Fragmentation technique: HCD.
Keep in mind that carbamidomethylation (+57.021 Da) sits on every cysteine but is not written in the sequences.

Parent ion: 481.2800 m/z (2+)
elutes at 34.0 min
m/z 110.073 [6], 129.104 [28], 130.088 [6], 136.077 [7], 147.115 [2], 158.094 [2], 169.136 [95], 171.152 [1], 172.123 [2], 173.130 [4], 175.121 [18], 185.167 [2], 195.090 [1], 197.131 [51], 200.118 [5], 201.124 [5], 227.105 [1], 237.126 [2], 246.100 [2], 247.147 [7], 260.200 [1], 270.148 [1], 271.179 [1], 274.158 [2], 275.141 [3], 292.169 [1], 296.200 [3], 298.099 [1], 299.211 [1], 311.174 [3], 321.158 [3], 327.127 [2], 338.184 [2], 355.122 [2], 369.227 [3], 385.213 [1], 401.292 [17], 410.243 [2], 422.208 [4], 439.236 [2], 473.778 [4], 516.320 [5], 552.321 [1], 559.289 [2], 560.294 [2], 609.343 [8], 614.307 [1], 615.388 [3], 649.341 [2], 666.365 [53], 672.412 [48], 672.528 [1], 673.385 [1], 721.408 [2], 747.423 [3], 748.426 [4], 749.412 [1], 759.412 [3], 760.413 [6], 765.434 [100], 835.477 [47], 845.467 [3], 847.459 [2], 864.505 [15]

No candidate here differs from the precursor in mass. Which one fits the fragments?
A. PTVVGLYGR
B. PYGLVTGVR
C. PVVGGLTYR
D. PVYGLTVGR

C, which is PVVGGLTYR.

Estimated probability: 0.99
Peaks accounted for: 136.08 -> immonium Y, 158.09 -> y1-NH3, 169.14 -> a2, 175.12 -> y1, 197.13 -> b2, 296.20 -> b3, 321.16 -> y2-NH3, 338.18 -> y2, 410.24 -> b5, 422.21 -> y3-NH3, 439.24 -> y3, 552.32 -> y4, 609.34 -> y5, 649.34 -> y6-NH3, 666.37 -> y6, 747.42 -> y7-H2O, 765.43 -> y7, 864.51 -> y8